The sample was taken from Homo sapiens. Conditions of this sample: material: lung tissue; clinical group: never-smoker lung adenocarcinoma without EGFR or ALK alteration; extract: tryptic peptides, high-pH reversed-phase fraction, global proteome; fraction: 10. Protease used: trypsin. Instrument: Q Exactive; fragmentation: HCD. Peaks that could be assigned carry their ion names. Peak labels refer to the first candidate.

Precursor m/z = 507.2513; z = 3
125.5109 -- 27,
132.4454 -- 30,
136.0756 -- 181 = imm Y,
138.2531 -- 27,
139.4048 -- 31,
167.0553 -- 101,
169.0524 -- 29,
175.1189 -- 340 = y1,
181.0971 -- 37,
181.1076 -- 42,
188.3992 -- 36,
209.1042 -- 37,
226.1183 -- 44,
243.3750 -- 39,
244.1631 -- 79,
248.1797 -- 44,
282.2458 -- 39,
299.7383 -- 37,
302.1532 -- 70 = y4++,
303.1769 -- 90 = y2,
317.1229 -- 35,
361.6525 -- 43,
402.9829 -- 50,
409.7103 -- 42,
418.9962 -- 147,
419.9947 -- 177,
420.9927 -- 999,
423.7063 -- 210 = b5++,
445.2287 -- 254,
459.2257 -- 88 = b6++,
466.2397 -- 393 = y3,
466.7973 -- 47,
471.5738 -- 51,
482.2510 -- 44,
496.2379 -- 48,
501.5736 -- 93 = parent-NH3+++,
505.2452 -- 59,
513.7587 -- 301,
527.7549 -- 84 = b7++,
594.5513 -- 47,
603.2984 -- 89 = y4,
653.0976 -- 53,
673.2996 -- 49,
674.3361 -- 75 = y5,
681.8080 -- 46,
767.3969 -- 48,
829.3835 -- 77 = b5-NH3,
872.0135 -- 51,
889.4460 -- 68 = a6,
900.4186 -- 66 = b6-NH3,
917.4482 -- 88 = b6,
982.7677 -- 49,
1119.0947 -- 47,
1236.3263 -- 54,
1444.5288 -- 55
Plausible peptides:
1. [TMT6plex]-REC[Carbamidomethyl]GNAHYQR (high)
PTMs: a TMT 6/10/11-plex tag on the N-terminus and carbamidomethylation on C3; Formula: C59[13C]4H99N22[15N]O19S; Calculated monoisotopic mass: 1518.7313 Da; Mass error: +0.5 ppm; Measured neutral mass: 1518.732 Da